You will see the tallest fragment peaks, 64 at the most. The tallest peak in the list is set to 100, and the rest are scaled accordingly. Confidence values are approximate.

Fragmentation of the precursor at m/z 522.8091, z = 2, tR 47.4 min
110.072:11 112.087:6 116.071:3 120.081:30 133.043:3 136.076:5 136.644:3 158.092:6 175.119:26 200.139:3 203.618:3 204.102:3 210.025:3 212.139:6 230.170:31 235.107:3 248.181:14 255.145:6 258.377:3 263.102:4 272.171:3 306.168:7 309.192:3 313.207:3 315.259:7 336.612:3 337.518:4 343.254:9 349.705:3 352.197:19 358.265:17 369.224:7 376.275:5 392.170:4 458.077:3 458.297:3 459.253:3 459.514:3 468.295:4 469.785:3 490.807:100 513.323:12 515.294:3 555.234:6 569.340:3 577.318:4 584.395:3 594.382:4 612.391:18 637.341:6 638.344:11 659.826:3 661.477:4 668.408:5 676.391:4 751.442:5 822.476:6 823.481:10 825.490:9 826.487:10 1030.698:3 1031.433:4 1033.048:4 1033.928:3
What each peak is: 175.119 is y1; 272.171 is y2; 369.224 is y3; 468.295 is y4; 569.340 is y5; 668.408 is y6; 577.318 is b3; 676.391 is b4; 158.092 is y1-17; 255.145 is y2-17; 352.197 is y3-17; 513.323 is b3-64; 612.391 is b4-64; 490.807 is prec-64^2; 112.087 is imm. R-17; 230.170 is whole tag
Candidate peptides:
  (tmt)-M(ox)VTVPPR (very strong)
PTMs: a TMT 6/10/11-plex tag on the N-terminus and oxidation on M1
Monoisotopic mass: 1043.6000 Da
Error: +3.4 ppm
Backbone bonds with an ion: 6 of 6
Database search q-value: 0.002
Observed mass: 1043.604 Da
Order not fixed by the main ion series: none

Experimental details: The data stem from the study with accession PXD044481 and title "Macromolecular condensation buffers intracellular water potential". Organism: Mus musculus. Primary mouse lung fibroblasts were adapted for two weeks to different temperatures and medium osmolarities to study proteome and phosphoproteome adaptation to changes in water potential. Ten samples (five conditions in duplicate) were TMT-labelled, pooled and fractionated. Sample details: material: primary lung fibroblasts; tmt channels: control, hypoosmotic, hyperosmotic, low temperature, high temperature (duplicates) mixed in one run. The peptides come from proteins digested with trypsin. Fragmentation by HCD; spectra measured on Q Exactive.